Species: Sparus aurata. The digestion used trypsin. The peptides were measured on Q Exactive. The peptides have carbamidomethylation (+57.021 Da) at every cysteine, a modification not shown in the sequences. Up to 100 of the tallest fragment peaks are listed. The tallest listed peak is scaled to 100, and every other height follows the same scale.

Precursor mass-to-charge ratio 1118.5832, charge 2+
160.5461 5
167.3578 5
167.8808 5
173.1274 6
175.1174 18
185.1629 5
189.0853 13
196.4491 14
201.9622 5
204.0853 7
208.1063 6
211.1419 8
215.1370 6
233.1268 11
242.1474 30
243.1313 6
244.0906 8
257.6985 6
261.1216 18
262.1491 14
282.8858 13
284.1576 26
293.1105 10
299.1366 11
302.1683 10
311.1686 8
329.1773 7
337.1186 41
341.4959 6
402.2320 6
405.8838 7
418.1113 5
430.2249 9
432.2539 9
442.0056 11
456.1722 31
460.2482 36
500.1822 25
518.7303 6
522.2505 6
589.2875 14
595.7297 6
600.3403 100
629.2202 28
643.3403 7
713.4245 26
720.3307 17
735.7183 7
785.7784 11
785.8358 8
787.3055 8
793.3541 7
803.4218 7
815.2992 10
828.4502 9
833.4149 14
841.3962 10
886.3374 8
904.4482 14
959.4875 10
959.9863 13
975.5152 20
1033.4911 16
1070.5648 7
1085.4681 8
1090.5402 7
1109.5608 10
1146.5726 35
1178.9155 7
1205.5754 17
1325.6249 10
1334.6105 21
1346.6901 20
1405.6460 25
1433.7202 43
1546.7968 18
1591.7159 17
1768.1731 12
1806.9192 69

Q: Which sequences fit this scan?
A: TSIQPYISSILEALMEPTSR
Confidence: confident

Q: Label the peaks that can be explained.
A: y1 at 175.1174; b2 at 189.0853; y2 at 262.1491; b3-H2O at 284.1576; b3 at 302.1683; int. SIQ-H2O at 311.1686; int. SIQ at 329.1773; a4 at 402.2320; b4 at 430.2249; y4 at 460.2482; y5 at 589.2875; y6 at 720.3307; b7 at 803.4218; y7 at 833.4149; y8 at 904.4482; y9 at 1033.4911; p-H2O(2+) at 1109.5608; y10 at 1146.5726; y12 at 1346.6901; y13 at 1433.7202; y14 at 1546.7968; y16 at 1806.9192

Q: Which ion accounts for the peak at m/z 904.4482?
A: The peak at m/z 904.4482 is assigned to y8, which represents the last 8 residues (ALMEPTSR), charge 1+.